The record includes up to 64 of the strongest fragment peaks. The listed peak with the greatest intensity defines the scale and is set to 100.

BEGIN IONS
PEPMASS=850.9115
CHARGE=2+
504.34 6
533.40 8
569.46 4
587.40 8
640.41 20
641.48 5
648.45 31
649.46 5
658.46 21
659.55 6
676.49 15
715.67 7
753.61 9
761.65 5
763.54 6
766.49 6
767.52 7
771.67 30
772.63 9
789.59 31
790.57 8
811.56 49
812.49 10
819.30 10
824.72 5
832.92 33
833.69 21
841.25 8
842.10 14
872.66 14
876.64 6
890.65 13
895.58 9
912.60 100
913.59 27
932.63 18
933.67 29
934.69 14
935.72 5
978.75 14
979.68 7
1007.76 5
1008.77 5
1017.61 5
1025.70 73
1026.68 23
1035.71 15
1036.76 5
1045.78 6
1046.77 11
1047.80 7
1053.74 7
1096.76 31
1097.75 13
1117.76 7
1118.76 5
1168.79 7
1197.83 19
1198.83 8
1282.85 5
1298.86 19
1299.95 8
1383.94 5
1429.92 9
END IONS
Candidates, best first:
  SAIMTTAITYDNTGNK, 99%
Share of listed intensity explained: 67%
Bonds covered: 11 of 15
Precursor neutral mass: 1699.808 Da
Residues whose order the peaks leave open: S1-I3, G14-K16
Matched peaks:
b5	504.34
y5	533.40
b6-H2O	587.40
y6	648.45
y6 M+1	649.46
b7-H2O	658.46
b7-H2O M+1	659.55
b7	676.49
y13++	715.67
a8	761.65
b8	789.59
b8 M+1	790.57
y7	811.56
y7 M+1	812.49
precursor-H2O++	842.10
b9-H2O	872.66
b9	890.65
y8-NH3	895.58
y8	912.60
y8 M+1	913.59
y9-H2O	1007.76
y9	1025.70
y9 M+1	1026.68
b10-H2O	1035.71
b10-H2O M+1	1036.76
b10	1053.74
y10	1096.76
y10 M+1	1097.75
b11	1168.79
y11	1197.83
y11 M+1	1198.83
b12	1282.85
y12	1298.86
y12 M+1	1299.95
b13	1383.94
y13	1429.92

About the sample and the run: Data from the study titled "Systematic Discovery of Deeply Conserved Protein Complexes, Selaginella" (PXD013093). Organism of origin: Selaginella moellendorffii. The sample: run type: fraction series; material: green tissue; extract: native protein extract, size exclusion chromatography; fraction: SEC fraction 26. The digesting enzyme was trypsin. The data come from Orbitrap Fusion Lumos. Fragment masses are of low resolution, good to about 0.5 m/z.